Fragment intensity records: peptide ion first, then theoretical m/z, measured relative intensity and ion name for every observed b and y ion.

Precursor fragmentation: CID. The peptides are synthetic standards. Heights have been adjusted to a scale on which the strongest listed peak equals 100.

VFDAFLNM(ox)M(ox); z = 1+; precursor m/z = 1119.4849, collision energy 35
1020.417  16 (y8),
954.439  99 (b8),
873.348  46 (y7),
807.404  55 (b7),
758.321  30 (y6),
693.361  26 (b6),
687.284  74 (y5),
580.277  14 (b5),
540.216  92 (y4),
433.208  3 (b4),
427.132  100 (y3),
362.171  2 (b3),
313.089  9 (y2)

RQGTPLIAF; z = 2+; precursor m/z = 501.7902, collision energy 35
837.494  21 (b8),
766.457  51 (b7),
653.373  6 (b6),
560.344  6 (y5),
443.236  6 (b4),
419.251  100 (b8²⁺),
383.732  15 (b7²⁺),
350.207  3 (y3),
237.123  29 (y2),
166.086  13 (y1)

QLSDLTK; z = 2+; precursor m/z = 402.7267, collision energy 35
676.388  2 (y6),
658.341  6 (b6),
563.304  100 (y5),
476.271  34 (y4),
444.209  2 (b4),
361.245  38 (y3),
248.160  15 (y2),
242.150  4 (b2),
147.113  6 (y1)

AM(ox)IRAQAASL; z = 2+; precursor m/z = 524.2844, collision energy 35
916.467  7 (b9),
829.489  70 (y8),
758.398  19 (b7),
716.405  5 (y7),
687.361  18 (b6),
560.304  4 (y6),
559.302  3 (b5),
489.267  5 (y5),
488.265  9 (b4),
458.737  100 (b9²⁺),
415.248  25 (y8²⁺),
379.703  5 (b7²⁺),
361.208  5 (y4),
358.706  3 (y7²⁺),
344.184  2 (b6²⁺),
332.164  2 (b3),
290.171  5 (y3),
219.080  29 (b2)

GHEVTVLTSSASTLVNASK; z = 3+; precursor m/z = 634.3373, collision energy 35
1064.558  7 (y11),
977.526  11 (y10),
890.494  26 (y9),
877.950  30 (b18²⁺),
837.446  11 (b8),
834.434  30 (b17²⁺),
819.457  89 (y8),
798.915  30 (b16²⁺),
741.894  30 (b15²⁺),
736.399  15 (b7),
732.425  59 (y7),
692.359  67 (b14²⁺),
585.293  22 (b12²⁺),
583.307  7 (y12²⁺),
541.777  26 (b11²⁺),
532.783  100 (y11²⁺),
524.246  56 (b5),
518.293  100 (y5),
506.259  11 (b10²⁺),
489.267  4 (y10²⁺),
462.743  4 (b9²⁺),
419.225  67 (y4),
410.232  7 (y8²⁺),
368.703  4 (b7²⁺),
305.182  11 (y3),
234.145  7 (y2)

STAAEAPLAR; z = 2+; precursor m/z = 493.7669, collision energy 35
812.415  6 (b9),
798.447  50 (y8),
741.378  6 (b8),
727.410  46 (y7),
656.373  84 (y6),
628.294  3 (b7),
531.241  40 (b6),
527.330  98 (y5),
460.204  49 (b5),
456.293  100 (y4),
450.251  9 (y9²⁺),
399.727  46 (y8²⁺),
364.208  3 (y7²⁺),
359.240  3 (y3),
331.161  37 (b4),
328.690  4 (y6²⁺),
260.124  15 (b3),
246.156  3 (y2),
189.087  15 (b2),
175.119  13 (y1)

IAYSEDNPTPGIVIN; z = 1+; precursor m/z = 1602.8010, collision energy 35
1489.717  2 (y14),
1470.747  100 (b14),
1418.680  13 (y13),
1357.663  78 (b13),
1258.595  87 (b12),
1255.616  8 (y12),
1168.584  4 (y11),
1145.511  11 (b11),
1088.490  3 (b10),
1039.542  4 (y10),
991.437  47 (b9),
924.515  18 (y9),
890.389  4 (b8),
810.472  45 (y8),
793.336  21 (b7),
679.293  2 (b6),
612.372  40 (y6)

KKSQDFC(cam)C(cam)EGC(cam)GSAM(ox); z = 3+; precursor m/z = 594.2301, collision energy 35
887.269  3 (y8),
826.794  3 (y14²⁺),
808.319  100 (b14²⁺),
772.800  32 (b13²⁺),
734.383  1 (b6),
729.284  12 (b12²⁺),
727.239  3 (y7),
700.773  9 (b11²⁺),
620.758  3 (b10²⁺),
527.726  7 (b8²⁺),
447.711  5 (b7²⁺),
367.695  3 (b6²⁺),
324.122  3 (y3),
237.090  4 (y2)